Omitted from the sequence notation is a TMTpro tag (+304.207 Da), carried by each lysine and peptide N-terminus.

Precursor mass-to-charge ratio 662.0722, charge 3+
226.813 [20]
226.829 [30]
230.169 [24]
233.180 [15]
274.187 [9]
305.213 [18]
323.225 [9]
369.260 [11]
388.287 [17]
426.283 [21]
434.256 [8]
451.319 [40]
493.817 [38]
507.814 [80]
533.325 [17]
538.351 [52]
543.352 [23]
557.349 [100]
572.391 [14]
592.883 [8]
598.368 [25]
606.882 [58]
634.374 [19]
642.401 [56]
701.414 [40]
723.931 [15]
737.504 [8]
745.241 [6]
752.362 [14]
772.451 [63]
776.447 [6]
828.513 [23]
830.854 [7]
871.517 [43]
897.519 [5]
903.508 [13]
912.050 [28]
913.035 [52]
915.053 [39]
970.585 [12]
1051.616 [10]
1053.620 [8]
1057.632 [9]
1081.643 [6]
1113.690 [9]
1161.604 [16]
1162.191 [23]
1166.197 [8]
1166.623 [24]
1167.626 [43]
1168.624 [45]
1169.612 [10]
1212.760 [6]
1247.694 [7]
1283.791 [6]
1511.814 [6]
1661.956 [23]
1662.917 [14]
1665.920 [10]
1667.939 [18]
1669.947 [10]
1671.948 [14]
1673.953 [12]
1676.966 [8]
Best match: KNYVVAYSK [secure]
Mods: only the fixed ones
Chemical formula: C74[13C]21H153N15[15N]6O23
Theoretical neutral mass: 1983.1975 Da
Error: -1.4 ppm
Explained intensity: 46%
Bonds covered: 8 of 8
Protein match: Uncharacterized protein (Bd2534, Q6MK76)
Observed mass: 1983.195 Da
Explained peaks:
- 451.319: y1
- 538.351: y2
- 701.414: y3
- 772.451: y4
- 871.517: y5
- 970.585: y6
- 1247.694: y8
- 369.260: b1^2
- 426.283: b2^2
- 507.814: b3^2
- 1113.690: b4
- 557.349: b4^2
- 1212.760: b5
- 606.882: b5^2
- 1283.791: b6
- 642.401: b6^2
- 723.931: b7^2
- 598.368: b5-NH3^2
- 305.213: cleaved tag

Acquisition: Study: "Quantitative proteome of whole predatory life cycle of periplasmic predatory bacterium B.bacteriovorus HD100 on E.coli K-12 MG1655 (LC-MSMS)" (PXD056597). The specimen is from Bdellovibrio bacteriovorus HD100. Proteins were subjected to digestion with trypsin. Spectrometer: Orbitrap Fusion Lumos.